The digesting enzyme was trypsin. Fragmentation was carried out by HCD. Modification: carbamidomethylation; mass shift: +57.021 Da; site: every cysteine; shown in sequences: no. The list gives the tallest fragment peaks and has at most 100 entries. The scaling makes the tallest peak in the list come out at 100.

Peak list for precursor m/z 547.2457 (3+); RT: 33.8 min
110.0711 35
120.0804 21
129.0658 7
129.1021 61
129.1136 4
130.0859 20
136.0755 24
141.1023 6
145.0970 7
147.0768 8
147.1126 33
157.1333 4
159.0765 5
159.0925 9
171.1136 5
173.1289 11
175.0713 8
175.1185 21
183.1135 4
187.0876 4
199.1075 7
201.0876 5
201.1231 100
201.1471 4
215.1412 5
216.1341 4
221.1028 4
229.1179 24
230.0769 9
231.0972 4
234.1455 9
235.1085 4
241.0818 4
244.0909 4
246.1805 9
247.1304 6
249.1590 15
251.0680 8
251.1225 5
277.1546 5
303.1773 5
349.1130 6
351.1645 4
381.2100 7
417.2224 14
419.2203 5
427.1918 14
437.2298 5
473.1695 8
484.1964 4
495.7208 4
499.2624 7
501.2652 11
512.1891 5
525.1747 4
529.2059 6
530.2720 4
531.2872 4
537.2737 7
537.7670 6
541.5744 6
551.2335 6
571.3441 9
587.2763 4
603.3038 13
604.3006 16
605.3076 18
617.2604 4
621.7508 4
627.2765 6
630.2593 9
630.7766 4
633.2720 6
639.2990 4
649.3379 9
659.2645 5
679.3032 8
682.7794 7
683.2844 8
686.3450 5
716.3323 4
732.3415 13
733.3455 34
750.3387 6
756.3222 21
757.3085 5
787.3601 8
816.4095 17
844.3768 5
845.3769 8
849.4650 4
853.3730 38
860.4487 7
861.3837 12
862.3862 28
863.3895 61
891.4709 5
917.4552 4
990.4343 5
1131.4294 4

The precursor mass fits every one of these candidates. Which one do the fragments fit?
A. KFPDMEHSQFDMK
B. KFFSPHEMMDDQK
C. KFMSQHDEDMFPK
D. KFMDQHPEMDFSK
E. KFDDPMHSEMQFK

Answer D: KFMDQHPEMDFSK.

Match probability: 99%
Peaks accounted for: [(129.1021, "y1-18"), (853.3730, "y7"), (110.0711, "immonium H"), (147.1126, "y1"), (756.3222, "y6"), (120.0804, "immonium F"), (130.0859, "y1-17"), (427.1918, "y7^2"), (234.1455, "y2"), (630.2593, "b10^2"), (787.3601, "b6"), (683.2844, "y11^2 M+1"), (473.1695, "int(PEMD)"), (381.2100, "y3"), (682.7794, "y11^2"), (633.2720, "b5-17"), (551.2335, "y9-17^2"), (627.2765, "y5"), (541.5744, "prec-17^3"), (990.4343, "y8"), (512.1891, "int(MDQH)"), (216.1341, "y2-18"), (617.2604, "y10^2"), (495.7208, "y8^2"), (621.7508, "b10-17^2")]